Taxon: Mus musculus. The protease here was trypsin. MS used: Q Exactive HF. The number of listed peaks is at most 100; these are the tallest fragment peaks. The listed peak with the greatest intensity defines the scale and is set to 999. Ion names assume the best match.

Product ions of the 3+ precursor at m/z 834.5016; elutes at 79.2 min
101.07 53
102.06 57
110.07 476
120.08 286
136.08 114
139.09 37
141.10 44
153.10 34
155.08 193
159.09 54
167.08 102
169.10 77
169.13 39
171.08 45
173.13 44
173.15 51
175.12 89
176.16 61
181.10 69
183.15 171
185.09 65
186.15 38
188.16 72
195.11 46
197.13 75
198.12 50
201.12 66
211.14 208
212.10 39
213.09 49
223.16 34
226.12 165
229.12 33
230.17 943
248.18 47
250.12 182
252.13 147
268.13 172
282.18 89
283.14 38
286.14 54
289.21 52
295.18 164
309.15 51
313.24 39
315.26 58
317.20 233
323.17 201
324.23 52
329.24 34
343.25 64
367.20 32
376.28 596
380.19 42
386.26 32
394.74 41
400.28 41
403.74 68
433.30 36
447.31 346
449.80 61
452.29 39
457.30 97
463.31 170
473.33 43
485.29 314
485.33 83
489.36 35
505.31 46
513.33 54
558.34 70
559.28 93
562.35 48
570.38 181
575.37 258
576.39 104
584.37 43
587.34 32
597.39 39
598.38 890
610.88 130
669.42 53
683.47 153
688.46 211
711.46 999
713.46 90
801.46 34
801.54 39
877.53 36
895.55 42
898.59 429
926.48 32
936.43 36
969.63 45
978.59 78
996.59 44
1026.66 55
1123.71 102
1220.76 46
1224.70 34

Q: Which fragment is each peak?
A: 376.28 -> y1 +K[TMT6plex]; 447.31 -> y2 +A; 575.37 -> y3 +Q; 688.46 -> y4 +L; 801.54 -> y5 +L; 898.59 -> y6 +P; 449.80 -> y6^2+; 969.63 -> y7 +A; 1026.66 -> y8 +G; 1123.71 -> y9 +P; 562.35 -> y9^2+; 1220.76 -> y10 +P; 610.88 -> y10^2+; 317.20 -> b1 +[TMT6plex]-S; 485.29 -> b3 +PA; 598.38 -> b4 +L; 711.46 -> b5 +L; 895.55 -> b7 +PS; 996.59 -> b8 +T; 1224.70 -> b10 +VE; 558.34 -> y3-NH3; 505.31 -> y8-NH3^2+; 877.53 -> b7-H2O; 978.59 -> b8-H2O; 289.21 -> a1; 386.26 -> a2; 457.30 -> a3; 570.38 -> a4; 683.47 -> a5; 141.10 -> internal-PA-CO; 155.08 -> internal-GP; 167.08 -> internal-PS-H2O; 169.10 -> internal-PA; 173.13 -> internal-TV-CO; 183.15 -> internal-LP-CO; 185.09 -> internal-PS; 195.11 -> internal-PP; 201.12 -> internal-TV; 211.14 -> internal-LP; 226.12 -> internal-PGA; 229.12 -> internal-VE; 252.13 -> internal-GPP; 268.13 -> internal-PST-H2O; 282.18 -> internal-PAL; 286.14 -> internal-PST; 309.15 -> internal-GPPG; 323.17 -> internal-PPGA; 324.23 -> internal-LLP; 452.29 -> internal-PLLQ; 101.07 -> imm(Q); 102.06 -> imm(E); 230.17 -> cleaved tag

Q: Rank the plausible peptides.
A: [TMT6plex]-SPALLPSTVEGPPGAPLLQAK[TMT6plex], almost certain

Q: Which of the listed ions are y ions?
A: y1, y2, y3, y4, y5, y6, y7, y8, y9 and y10.

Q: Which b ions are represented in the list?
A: b1, b3, b4, b5, b7, b8 and b10.